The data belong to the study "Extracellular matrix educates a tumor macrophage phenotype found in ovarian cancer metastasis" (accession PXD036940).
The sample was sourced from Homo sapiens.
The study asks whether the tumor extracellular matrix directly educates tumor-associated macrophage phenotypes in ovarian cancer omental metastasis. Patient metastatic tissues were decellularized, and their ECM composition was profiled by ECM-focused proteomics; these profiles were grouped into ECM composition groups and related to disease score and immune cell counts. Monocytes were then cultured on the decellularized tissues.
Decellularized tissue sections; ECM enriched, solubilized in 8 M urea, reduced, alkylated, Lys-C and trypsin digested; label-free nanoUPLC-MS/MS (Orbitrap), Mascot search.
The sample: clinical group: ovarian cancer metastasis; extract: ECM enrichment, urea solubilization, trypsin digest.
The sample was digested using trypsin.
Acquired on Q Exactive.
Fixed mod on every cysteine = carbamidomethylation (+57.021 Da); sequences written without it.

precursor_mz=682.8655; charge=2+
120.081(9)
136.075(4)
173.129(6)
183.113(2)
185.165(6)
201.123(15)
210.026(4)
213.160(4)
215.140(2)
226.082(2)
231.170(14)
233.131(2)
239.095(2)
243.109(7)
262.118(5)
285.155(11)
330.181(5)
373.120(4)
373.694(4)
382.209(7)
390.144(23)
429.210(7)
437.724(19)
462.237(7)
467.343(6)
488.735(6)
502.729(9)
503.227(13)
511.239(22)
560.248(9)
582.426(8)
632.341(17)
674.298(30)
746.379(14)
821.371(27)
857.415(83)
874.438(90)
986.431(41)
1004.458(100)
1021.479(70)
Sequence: VTFNGLNQM(+15.99)IVI 0.99
Bonds covered: 7 of 11
Protein match: Decorin (DCN, P07585)
Position in protein: 168-179
Taxon: Homo sapiens
Cleavage: one end was not made by the enzyme
Peak annotations: imm. F (120.081), a2 (173.129), b2-H2O (183.113), b2 (201.123), y2-H2O (213.160), y2 (231.170), internal NQ (243.109), internal FN (262.118), internal NGL (285.155), b3-H2O (330.181), internal NQM(+15.99) (390.144), b4 (462.237), internal LNQM(+15.99) (503.227), b6 (632.341), b7 (746.379), b8-NH3 (857.415), b8 (874.438), b9-NH3 (1004.458), b9 (1021.479)